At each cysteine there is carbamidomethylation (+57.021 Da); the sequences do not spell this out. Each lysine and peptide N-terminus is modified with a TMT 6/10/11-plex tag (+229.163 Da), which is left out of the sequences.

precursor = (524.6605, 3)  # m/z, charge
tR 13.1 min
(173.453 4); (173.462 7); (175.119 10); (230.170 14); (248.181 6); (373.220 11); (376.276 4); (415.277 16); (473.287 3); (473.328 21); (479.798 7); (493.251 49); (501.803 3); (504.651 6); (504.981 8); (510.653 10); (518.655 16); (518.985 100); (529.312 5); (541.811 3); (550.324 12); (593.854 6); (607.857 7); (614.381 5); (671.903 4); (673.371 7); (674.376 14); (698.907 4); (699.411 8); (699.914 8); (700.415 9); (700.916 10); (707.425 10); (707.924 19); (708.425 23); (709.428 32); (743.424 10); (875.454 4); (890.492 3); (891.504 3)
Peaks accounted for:
230.17,intact tag
376.28,y1+
415.28,y5++
473.33,y2+
479.80,y6++
518.66,precursor-H2O+++
518.99,precursor-NH3+++
541.81,b7-NH3++
550.32,b7++
593.85,y8++
614.38,b3+
743.42,b4+
Candidates:
1) RVEELSRPK	99%
PTMs: only the fixed ones; Elemental formula: C63[13C]8H124N18[15N]2O19; Precursor mass error: +2.3 ppm; Bond coverage: 5 of 8; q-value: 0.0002; Protein's organism: Homo sapiens; Precursor neutral mass: 1570.960 Da

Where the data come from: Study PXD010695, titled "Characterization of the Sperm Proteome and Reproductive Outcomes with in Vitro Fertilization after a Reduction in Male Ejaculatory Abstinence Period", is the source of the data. Derived from Homo sapiens. Proteolysis: trypsin. The instrument in this experiment was Orbitrap Fusion; ions were fragmented by HCD.